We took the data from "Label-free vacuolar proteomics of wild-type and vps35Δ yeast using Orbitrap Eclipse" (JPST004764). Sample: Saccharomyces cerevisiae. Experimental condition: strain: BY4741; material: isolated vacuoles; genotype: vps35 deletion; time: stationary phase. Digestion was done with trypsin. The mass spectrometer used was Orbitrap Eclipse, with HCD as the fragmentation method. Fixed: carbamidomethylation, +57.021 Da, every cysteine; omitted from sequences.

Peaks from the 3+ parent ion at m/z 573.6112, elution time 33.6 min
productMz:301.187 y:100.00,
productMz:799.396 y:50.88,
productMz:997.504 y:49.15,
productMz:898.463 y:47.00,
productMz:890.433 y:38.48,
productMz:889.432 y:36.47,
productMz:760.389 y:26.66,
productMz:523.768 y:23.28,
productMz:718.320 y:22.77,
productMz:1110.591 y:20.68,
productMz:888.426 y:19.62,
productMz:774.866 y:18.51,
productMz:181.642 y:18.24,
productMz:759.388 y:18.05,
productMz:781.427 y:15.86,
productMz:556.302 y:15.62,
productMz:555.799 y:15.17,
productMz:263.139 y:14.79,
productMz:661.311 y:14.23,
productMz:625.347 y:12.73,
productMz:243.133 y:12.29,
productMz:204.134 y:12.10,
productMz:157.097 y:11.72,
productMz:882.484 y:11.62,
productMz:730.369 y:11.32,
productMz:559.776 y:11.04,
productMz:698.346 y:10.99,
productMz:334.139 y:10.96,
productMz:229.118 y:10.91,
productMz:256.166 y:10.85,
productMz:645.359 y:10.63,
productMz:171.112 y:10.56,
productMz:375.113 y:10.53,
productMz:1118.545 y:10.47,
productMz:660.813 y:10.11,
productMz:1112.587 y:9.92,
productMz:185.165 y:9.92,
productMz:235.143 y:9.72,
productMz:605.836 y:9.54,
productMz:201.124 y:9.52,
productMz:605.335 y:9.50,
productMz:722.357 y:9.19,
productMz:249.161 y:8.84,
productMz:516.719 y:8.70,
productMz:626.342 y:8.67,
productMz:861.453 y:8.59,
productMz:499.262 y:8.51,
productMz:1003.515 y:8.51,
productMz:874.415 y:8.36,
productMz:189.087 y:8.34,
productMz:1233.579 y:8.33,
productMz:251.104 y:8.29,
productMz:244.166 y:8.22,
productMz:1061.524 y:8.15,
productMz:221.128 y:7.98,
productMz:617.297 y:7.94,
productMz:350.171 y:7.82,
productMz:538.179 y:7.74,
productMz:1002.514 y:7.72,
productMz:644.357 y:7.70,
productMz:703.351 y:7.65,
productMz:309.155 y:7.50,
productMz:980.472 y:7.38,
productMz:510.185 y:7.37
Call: GLIDSDGYVTDEHGIK
Conf.: 99%
Competing matches: none
Modifications: none
Bonds covered: 9 of 15
Protein match: V-type proton ATPase catalytic subunit A (VMA1, P17255)
Protein's organism: Saccharomyces cerevisiae
Neutral mass: 1717.812 Da
Peptide ends: one end was not made by the enzyme
Stretches of unproven order: G1-L2, D11-K16
Assignments: 799.396 [y7], 898.463 [y8], 718.320 [y13++], 774.866 [y14++], 661.311 [y12++ isotope], 559.776 [y10++], 698.346 [y6], 171.112 [b2], 375.113 [DSDG internal], 1118.545 [y10], 660.813 [y12++], 1233.579 [y11], 1061.524 [y9], 617.297 [y11++]